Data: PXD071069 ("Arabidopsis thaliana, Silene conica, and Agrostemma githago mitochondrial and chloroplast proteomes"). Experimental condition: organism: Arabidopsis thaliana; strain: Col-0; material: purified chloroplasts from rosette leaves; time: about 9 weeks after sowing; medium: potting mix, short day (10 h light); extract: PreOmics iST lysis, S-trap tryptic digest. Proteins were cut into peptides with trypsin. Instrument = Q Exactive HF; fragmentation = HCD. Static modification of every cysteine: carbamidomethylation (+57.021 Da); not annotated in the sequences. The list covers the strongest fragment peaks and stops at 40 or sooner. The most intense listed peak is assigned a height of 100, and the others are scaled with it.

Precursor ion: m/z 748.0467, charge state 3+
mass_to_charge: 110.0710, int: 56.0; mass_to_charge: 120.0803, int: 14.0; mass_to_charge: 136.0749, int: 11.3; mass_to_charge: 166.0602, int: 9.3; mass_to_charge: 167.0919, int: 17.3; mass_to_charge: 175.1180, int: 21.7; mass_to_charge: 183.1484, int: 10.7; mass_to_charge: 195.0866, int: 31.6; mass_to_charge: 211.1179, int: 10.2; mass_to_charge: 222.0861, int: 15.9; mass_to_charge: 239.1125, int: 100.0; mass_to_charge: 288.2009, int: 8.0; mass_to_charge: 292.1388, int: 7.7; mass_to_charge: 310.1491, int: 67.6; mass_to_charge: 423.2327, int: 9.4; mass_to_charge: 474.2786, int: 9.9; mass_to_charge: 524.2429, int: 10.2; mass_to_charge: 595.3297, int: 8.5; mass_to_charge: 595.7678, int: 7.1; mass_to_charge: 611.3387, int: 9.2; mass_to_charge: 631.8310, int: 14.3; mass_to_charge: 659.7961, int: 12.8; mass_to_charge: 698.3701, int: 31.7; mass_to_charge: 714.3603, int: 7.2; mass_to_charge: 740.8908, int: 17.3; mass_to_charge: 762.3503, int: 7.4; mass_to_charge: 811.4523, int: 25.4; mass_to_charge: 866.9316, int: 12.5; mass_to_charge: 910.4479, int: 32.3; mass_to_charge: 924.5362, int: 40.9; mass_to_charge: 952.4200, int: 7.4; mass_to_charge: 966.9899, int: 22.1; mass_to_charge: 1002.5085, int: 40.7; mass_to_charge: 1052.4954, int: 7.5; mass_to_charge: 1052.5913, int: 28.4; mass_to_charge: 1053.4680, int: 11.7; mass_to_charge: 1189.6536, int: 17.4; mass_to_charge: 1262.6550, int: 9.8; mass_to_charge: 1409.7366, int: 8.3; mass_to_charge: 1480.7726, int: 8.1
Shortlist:
1. THAISHDAGYHQLISHWLR - 99%
Error: -0.4 ppm | Bonds covered: 16 of 18 | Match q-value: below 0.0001 | Neutral mass: 2241.118 Da | Residues whose order the peaks leave open: H6-D7, G9-Y10
Peak labels:
239.1125 b2
310.1491 b3
110.0710 immonium H
924.5362 y7
1002.5085 y17 2+
910.4479 y15 2+
698.3701 y5
1052.5913 y8
811.4523 y6
966.9899 y16 2+
175.1180 y1
1189.6536 y9
740.8908 y12 2+
659.7961 b12 2+
866.9316 y14 2+
1053.4680 b10
136.0749 immonium Y
211.1179 a2
474.2786 y3
423.2327 b4
611.3387 y4
595.3297 y9 2+
1409.7366 y11
1480.7726 y12
288.2009 y2
292.1388 b3-H2O
762.3503 b7
714.3603 y18 3+
595.7678 b11 2+